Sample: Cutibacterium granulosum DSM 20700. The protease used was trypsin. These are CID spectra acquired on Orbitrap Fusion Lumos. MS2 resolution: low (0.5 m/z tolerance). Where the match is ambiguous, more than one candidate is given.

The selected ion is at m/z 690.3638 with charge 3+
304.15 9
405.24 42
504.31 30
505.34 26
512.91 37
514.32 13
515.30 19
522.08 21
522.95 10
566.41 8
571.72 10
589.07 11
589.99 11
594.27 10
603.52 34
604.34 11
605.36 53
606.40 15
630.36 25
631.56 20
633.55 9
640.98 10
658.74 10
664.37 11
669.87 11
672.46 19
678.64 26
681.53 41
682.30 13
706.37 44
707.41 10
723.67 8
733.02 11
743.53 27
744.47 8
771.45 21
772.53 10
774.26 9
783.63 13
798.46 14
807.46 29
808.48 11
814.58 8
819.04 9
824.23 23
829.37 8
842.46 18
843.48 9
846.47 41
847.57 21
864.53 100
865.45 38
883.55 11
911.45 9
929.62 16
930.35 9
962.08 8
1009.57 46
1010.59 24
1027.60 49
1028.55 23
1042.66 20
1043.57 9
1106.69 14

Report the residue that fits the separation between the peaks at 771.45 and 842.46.
The difference is 71.01, which corresponds to alanine (A), residue mass 71.04.

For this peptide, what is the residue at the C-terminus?
Arginine [R].

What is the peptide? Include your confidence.
LDKDSLVASLYGTTTVTER [very strong]

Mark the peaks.
304.15 y2
405.24 y3
504.31 y4
512.91 b10-H2O^2
514.32 y9^2
522.08 b10^2
603.52 b11^2
605.36 y5
606.40 y5 isotope
672.46 b6
706.37 y6
707.41 y6 isotope
733.02 b14^2
771.45 b7
772.53 b7 isotope
783.63 b15^2
807.46 y7
808.48 y7 isotope
842.46 b8
843.48 b8 isotope
846.47 y8-H2O
847.57 y8-H2O isotope
864.53 y8
865.45 y8 isotope
883.55 b17^2
929.62 b9
1027.60 y9
1028.55 y9 isotope
1042.66 b10
1043.57 b10 isotope

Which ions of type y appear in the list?
y2, y3, y4, y5, y6, y7, y8 and y9.

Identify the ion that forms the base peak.
m/z 864.53 is labelled y8, which refers to the last 8 residues (GTTTVTER), charge 1+.

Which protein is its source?
CTP synthase (pyrG, U1GHT5), residues 440 to 458.

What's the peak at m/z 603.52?
m/z 603.52: b11^2, the first 11 residues (LDKDSLVASLY), charge 2+.